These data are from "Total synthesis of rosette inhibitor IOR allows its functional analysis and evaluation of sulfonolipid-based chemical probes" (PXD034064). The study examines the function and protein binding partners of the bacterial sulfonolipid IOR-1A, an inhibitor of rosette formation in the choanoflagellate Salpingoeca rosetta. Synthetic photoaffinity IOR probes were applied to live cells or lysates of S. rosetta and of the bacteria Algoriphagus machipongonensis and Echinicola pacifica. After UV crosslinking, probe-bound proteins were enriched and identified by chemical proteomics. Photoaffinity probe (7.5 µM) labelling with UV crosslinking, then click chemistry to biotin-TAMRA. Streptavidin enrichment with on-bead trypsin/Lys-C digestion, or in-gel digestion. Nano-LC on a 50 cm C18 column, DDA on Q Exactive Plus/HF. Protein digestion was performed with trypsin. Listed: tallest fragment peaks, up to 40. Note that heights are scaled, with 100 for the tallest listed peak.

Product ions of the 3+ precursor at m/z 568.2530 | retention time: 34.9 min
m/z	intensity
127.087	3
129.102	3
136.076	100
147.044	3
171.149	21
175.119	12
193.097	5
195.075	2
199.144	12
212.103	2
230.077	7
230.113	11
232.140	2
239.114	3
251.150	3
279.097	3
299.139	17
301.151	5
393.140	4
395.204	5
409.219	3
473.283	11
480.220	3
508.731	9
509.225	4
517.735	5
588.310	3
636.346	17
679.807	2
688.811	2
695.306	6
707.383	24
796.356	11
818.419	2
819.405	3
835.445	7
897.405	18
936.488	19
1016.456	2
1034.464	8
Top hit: YYDNLHTTGNEYGR, probability 99%
Precursor error: -0.7 ppm
Bonds covered: 8 of 13
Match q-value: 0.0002
Taxon: Salpingoeca rosetta
Order not fixed by the main ion series: D3-L5, G9-E11
Matched peaks:
127.087	3	?
129.102	3	?
136.076	100	Y immonium
147.044	3	?
171.149	21	?
175.119	12	y1
193.097	5	?
195.075	2	?
199.144	12	?
212.103	2	?
230.077	7	internal DN
230.113	11	?
232.140	2	y2
239.114	3	internal HT
251.150	3	internal LH
279.097	3	internal YD
299.139	17	a2
301.151	5	?
393.140	4	internal YDN
395.204	5	y3
409.219	3	?
473.283	11	?
480.220	3	internal DNLH
508.731	9	y9-H2O(2+)
509.225	4	y9-NH3(2+)
517.735	5	y9(2+)
588.310	3	?
636.346	17	?
679.807	2	y12-H2O(2+)
688.811	2	y12(2+)
695.306	6	y6
707.383	24	?
796.356	11	y7
818.419	2	?
819.405	3	?
835.445	7	?
897.405	18	y8
936.488	19	?
1016.456	2	y9-H2O
1034.464	8	y9
Likely also present: VVTQAYGAAVR/2 at m/z 567.82, with b2 at 199.144; y5 at 473.283; y6 at 636.346; y7 at 707.383; y8 at 835.445; y9 at 936.488